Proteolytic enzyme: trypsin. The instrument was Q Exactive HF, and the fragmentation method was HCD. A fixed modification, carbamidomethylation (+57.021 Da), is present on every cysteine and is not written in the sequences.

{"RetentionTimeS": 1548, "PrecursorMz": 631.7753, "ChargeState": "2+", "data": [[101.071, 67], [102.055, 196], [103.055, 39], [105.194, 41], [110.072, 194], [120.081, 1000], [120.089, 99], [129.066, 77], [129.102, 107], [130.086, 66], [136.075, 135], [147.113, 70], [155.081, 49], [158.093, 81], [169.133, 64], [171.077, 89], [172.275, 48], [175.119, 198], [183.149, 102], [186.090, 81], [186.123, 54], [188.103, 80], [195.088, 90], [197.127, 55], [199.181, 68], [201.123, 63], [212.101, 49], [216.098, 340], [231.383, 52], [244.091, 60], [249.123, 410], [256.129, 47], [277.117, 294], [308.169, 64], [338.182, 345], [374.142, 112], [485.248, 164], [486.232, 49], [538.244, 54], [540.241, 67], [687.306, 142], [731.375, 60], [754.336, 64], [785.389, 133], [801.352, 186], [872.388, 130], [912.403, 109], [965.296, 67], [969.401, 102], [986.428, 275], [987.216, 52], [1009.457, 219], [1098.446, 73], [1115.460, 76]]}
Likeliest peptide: FENANSDFYR 0.99
Mods: none | Formula: C56H75N15O19 | Monoisotopic mass: 1261.5364 Da | Mass error: -0.3 ppm | Share of listed intensity explained: 60% | Bond coverage: 8 of 9 | Precursor neutral mass: 1261.536 Da | Residues whose order the peaks leave open: S6-D7
Fragment matches: y1 at 175.119; y2 at 338.182; y3 at 485.248; y5 at 687.306; y6 at 801.352; y7 at 872.388; y8 at 986.428; y9 at 1115.460; b2 at 277.117; y1-NH3 at 158.093; y8-NH3 at 969.401; y9-NH3 at 1098.446; a2 at 249.123; internal EN-CO at 216.098; internal EN at 244.091; imm E at 102.055; imm F at 120.081; imm Y at 136.075